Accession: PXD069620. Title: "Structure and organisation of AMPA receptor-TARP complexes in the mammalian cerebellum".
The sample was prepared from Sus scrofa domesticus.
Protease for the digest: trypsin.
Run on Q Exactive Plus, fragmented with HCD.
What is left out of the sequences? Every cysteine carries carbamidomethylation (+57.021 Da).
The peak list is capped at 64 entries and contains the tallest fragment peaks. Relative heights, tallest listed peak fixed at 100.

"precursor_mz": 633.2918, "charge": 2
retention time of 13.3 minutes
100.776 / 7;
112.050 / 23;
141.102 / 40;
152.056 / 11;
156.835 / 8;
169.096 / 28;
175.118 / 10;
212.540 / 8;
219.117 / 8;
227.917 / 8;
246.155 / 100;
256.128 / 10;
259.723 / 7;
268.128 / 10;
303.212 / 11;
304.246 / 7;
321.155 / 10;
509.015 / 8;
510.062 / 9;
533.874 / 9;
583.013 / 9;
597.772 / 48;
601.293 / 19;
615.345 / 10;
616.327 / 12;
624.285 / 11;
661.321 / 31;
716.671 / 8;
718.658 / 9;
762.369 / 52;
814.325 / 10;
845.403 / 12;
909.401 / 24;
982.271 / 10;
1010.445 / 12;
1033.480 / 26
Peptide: APSTM[Oxidation]TGSGVDAR 0.99
Modified residues: oxidation on M5
Molecular formula: C49H84N16O21S
Theoretical neutral mass: 1264.5718 Da
Intensity explained: 67%
Bonds covered: 8 of 12
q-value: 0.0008
Protein: Autophagy-related protein 9 (ATG9A, A0A0B8RW25)
Organism: Sus scrofa
Peaks accounted for: y1 (175.118), y2 (246.155), y7 (661.321), y8 (762.369), y9 (909.401), y10 (1010.445), y12 2+ (597.772), b2 (169.096), b3 (256.128), y9-CH4SO (845.403), y11-CH4SO (1033.480), a2 (141.102), precursor-CH4SO 2+ (601.293), precursor-H2O 2+ (624.285)